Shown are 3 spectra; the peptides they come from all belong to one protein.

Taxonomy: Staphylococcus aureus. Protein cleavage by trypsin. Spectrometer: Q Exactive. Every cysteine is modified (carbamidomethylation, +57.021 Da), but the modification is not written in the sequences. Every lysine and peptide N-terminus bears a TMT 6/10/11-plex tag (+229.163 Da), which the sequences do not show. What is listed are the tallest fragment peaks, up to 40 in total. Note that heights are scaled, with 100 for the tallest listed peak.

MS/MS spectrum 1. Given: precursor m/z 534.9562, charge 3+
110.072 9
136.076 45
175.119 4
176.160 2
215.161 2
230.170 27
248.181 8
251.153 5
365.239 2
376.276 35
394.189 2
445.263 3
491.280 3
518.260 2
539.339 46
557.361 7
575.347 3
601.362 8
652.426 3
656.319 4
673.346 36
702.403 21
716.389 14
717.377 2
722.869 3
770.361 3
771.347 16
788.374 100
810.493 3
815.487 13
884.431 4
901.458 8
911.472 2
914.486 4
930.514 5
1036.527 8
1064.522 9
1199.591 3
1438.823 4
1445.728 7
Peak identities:
y1: 376.276
y2: 539.339
y3: 702.403
y4: 815.487
y5: 930.514
b2++: 251.153
b4: 673.346
b5: 788.374
b6: 901.458
b7: 1064.522
b4-NH3: 656.319
b5-H2O: 770.361
b5-NH3: 771.347
b6-NH3: 884.431
a7: 1036.527
immonium Y: 136.076
whole tag: 230.170
Best hit: RDGDDIYYK - near certain

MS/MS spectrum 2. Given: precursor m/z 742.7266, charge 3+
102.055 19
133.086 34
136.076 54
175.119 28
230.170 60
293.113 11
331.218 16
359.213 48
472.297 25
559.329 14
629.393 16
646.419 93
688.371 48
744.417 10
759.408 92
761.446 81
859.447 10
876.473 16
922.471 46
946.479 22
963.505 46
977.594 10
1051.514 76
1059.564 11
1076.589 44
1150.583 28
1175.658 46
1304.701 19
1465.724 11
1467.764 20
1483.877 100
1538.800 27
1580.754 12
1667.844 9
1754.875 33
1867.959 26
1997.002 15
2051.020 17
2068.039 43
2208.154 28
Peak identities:
y1: 175.119
y3: 646.419
y4: 761.446
y5: 876.473
y6: 963.505
y7: 1076.589
y8: 1175.658
y9: 1304.701
y10: 1467.764
y11: 1538.800
y12: 1667.844
y13: 1754.875
y14: 1867.959
b1: 359.213
b2: 472.297
b3: 559.329
b4: 688.371
b5: 759.408
b6: 922.471
b7: 1051.514
b8: 1150.583
b11: 1465.724
b12: 1580.754
y3-NH3: 629.393
y4-NH3: 744.417
y5-NH3: 859.447
y6-NH3: 946.479
y7-NH3: 1059.564
a1: 331.218
internal YE: 293.113
immonium E: 102.055
immonium Y: 136.076
whole tag: 230.170
Best hit: EISEAYEVLSDDNKR - near certain

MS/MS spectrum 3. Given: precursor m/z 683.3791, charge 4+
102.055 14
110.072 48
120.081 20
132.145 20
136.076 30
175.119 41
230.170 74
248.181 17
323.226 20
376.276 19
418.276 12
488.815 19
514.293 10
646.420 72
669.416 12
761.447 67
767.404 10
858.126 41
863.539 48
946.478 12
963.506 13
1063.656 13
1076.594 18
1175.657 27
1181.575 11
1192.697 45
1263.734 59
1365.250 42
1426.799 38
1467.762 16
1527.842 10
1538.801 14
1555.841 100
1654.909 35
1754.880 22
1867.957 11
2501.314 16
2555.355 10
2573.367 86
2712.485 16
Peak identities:
y1: 175.119
y3: 646.420
y4: 761.447
y6: 963.506
y7: 1076.594
y8: 1175.657
y10: 1467.762
y11: 1538.801
y13: 1754.880
y14: 1867.957
b3: 863.539
b4++: 488.815
b5: 1063.656
b6: 1192.697
b7: 1263.734
b8: 1426.799
b9: 1555.841
b10: 1654.909
y6-NH3: 946.478
a9: 1527.842
immonium E: 102.055
immonium F: 120.081
immonium Y: 136.076
whole tag: 230.170
Best hit: FKEISEAYEVLSDDNKR - near certain

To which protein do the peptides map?
Chaperone protein DnaJ (dnaJ, P45555).

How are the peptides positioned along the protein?
FKEISEAYEVLSDDNKR (46-62), EISEAYEVLSDDNKR (48-62), RDGDDIYYK (267-275).

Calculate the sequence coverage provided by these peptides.
26/379 residues (7%).